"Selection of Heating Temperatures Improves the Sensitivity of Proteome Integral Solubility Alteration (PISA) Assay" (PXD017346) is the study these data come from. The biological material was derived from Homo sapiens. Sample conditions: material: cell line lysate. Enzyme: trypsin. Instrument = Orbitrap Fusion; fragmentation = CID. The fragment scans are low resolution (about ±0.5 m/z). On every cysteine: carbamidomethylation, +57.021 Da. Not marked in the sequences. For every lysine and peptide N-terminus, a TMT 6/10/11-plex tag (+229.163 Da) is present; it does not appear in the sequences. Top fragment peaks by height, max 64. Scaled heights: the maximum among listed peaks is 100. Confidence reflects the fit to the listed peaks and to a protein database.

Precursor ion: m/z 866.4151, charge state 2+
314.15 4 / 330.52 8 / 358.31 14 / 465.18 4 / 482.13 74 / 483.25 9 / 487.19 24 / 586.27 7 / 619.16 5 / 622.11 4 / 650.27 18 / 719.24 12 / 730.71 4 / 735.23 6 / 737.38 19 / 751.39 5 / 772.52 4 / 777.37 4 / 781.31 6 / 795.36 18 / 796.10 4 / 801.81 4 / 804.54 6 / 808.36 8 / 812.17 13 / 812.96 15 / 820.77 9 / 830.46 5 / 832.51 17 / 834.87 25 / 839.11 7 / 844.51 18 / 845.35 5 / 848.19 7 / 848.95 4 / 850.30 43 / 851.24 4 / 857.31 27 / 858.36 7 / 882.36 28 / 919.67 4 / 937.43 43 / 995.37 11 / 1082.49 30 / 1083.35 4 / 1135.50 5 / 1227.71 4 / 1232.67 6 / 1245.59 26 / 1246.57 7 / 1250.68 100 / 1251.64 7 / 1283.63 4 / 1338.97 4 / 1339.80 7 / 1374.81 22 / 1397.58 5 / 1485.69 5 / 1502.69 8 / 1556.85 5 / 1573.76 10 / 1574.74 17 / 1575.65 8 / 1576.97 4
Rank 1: QEYSISPTDFCR
Probability correct: 0.99
PTMs: only the fixed ones | Elemental formula: C72[13C]4H115N18[15N]O25S | Calculated monoisotopic mass: 1730.8137 Da | Taxon: Homo sapiens | Stretches of unproven order: P7-T8, C11-R12
Peak labels: b1 (358.31) | y3-NH3 (465.18) | y3 (482.13) | y3 M+1 (483.25) | b2 (487.19) | b3 (650.27) | b4-H2O (719.24) | b4 (737.38) | y6-H2O (777.37) | y6 (795.36) | b5-H2O (832.51) | b5 (850.30) | b5 M+1 (851.24) | precursor-H2O^2 (857.31) | y7 (882.36) | b6 (937.43) | y8 (995.37) | y9 (1082.49) | y9 M+1 (1083.35) | b8 (1135.50) | b9-H2O (1232.67) | y10 (1245.59) | y10 M+1 (1246.57) | b9 (1250.68) | b9 M+1 (1251.64) | y11 (1374.81) | b10 (1397.58)